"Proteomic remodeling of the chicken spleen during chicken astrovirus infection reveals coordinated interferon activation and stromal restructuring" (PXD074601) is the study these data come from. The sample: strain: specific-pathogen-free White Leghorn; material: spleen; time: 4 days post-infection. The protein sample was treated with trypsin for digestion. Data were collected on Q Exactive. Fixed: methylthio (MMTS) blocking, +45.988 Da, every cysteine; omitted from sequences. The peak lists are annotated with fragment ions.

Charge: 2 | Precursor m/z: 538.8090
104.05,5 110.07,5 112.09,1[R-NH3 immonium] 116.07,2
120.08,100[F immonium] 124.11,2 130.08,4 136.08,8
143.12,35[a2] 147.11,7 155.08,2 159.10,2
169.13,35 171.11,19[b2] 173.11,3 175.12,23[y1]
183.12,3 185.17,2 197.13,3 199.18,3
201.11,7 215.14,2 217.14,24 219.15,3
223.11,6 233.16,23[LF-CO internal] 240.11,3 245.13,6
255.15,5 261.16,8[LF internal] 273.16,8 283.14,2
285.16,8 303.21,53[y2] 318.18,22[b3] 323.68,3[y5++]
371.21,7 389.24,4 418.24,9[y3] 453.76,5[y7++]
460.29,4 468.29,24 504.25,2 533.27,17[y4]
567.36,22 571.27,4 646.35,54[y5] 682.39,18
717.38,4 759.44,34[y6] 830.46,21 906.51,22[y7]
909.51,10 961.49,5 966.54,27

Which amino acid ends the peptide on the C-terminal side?
Arginine [R].

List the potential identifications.
GLFIIDDKR
ID confidence: 99%

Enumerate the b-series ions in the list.
b2 and b3.

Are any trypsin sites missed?
Yes: after K8 (1 in all).